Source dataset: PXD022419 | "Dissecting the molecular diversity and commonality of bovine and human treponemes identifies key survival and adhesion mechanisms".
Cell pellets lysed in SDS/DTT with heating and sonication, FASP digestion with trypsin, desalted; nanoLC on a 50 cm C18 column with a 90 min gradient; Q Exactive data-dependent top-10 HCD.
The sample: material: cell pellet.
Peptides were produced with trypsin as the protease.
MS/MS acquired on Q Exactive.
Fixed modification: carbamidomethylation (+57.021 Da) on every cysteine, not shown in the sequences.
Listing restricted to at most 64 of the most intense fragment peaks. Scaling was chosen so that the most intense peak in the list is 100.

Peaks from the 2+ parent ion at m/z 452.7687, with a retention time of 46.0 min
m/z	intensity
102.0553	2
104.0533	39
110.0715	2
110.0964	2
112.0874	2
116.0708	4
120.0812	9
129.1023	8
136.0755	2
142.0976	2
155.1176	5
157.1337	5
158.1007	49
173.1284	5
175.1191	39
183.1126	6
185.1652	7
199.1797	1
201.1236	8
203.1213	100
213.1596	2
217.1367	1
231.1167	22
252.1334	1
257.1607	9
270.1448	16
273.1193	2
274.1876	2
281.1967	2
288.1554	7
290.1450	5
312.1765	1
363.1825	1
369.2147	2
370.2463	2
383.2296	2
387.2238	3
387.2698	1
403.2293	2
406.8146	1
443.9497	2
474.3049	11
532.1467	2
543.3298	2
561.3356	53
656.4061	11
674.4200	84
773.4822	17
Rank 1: MVISSLVR (99%)
Modifications: none
Molecular formula: C39H73N11O11S
Theoretical neutral mass: 903.5212 Da
Share of listed intensity explained: 79%
Bonds covered: 7 of 7
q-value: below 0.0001
Observed mass: 903.523 Da
Identified fragments: a2 (203.1213), y6 (674.4200), y5 (561.3356), y1 (175.1191), imm M (104.0533), b2 (231.1167), y7 (773.4822), int. ISS-H2O (270.1448), y4 (474.3049), y6-H2O (656.4061), y2-NH3 (257.1607), int. IS (201.1236), int. VI-CO (185.1652), int. ISS (288.1554), int. IS-H2O (183.1126), int. IS-CO (173.1284), int. VISS (387.2238), imm R-NH3 (112.0874), y3-NH3 (370.2463), int. VI (213.1596), y5-H2O (543.3298), y2 (274.1876), y3 (387.2698)